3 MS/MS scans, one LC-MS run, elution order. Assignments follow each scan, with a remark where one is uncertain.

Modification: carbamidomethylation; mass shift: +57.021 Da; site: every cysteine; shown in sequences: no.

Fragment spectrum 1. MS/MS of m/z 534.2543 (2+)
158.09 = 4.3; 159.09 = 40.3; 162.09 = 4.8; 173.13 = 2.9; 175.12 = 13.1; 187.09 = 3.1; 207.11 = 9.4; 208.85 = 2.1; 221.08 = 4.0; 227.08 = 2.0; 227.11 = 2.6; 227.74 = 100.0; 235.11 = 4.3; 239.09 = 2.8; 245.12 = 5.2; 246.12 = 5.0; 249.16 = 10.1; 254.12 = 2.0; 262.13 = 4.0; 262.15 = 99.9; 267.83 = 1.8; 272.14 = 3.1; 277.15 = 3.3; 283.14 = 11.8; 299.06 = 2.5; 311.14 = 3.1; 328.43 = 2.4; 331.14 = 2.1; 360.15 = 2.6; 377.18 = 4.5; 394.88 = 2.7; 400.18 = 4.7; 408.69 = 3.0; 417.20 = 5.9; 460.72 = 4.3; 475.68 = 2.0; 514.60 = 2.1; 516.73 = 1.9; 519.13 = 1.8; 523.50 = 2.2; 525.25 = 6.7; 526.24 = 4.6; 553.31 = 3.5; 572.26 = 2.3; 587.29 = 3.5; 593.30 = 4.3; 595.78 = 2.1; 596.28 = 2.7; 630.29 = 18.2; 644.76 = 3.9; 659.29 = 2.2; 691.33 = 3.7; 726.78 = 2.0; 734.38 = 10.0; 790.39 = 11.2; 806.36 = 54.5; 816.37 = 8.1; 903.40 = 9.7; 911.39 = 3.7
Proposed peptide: FSWGGRDSR 80%
Ion assignments: 158.09 (y(1)-NH3), 159.09 (imm W), 175.12 (y(1)), 207.11 (a(2)), 235.11 (b(2)), 245.12 (y(2)-NH3), 262.15 (y(2)), 272.14 (internal-RD), 331.14 (internal-SWG), 360.15 (y(3)-NH3), 377.18 (y(3)), 408.69 (y(7)-NH3²⁺), 417.20 (y(7)²⁺), 460.72 (y(8)²⁺), 525.25 (parent-H2O²⁺), 630.29 (y(6)-NH3), 691.33 (b(6)), 806.36 (b(7)), 816.37 (y(7)-NH3), 903.40 (y(8)-NH3)

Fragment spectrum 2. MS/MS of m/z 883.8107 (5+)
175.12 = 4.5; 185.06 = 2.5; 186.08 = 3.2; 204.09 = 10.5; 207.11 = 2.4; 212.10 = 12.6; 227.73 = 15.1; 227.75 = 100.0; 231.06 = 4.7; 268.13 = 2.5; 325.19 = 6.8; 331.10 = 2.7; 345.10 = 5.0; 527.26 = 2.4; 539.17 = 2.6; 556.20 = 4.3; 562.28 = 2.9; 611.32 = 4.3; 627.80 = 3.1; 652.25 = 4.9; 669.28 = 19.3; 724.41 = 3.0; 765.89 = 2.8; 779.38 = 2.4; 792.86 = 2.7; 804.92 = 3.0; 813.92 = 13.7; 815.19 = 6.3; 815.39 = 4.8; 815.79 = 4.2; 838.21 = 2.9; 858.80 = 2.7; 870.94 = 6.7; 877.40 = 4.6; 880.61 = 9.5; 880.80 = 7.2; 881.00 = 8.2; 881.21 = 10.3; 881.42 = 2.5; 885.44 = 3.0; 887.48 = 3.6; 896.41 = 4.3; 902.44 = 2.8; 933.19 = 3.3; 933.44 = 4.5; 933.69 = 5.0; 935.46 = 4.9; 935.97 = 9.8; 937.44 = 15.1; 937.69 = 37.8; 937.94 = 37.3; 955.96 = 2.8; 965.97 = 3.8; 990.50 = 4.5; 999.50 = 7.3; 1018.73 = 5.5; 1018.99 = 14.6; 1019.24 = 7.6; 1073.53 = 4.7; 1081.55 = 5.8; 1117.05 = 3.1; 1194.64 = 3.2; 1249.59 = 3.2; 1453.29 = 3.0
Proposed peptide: DDNPNLPPFQRPEAEAMCTSFQENPTSFLGHYLHEVAR 90%
Ion assignments: 175.12 (y(1)), 231.06 (b(2)), 325.19 (internal-PNL), 345.10 (b(3)), 539.17 (b(5)-NH3), 556.20 (b(5)), 611.32 (y(5)), 652.25 (b(6)-NH3), 669.28 (b(6)), 724.41 (y(6)), 804.92 (y(14)-H2O²⁺), 813.92 (y(14)²⁺), 870.94 (y(15)²⁺), 896.41 (b(16)²⁺), 935.46 (y(16)²⁺), 935.97 (y(16)²⁺+i), 990.50 (y(17)-H2O²⁺), 999.50 (y(17)²⁺), 1081.55 (y(9)), 1194.64 (y(10)), 1249.59 (y(32)³⁺)

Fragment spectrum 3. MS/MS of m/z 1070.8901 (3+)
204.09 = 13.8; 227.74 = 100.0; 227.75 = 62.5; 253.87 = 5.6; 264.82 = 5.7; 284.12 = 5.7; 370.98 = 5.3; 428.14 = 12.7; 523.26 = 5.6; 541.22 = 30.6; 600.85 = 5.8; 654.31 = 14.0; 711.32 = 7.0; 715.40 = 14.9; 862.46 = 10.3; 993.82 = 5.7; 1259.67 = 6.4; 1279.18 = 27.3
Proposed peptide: [Gln->pyro-Glu]-QDSNLIGPEGGVLSSTVVSQVQAVFPEGALTK 60%
Ion assignments: 284.12 (internal-GPE), 428.14 (b(4)), 541.22 (b(5)), 654.31 (b(6)), 711.32 (b(7)), 715.40 (y(7)), 862.46 (y(8)), 1279.18 (y(26)²⁺)

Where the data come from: The digestion used trypsin. Method used for fragmentation: HCD.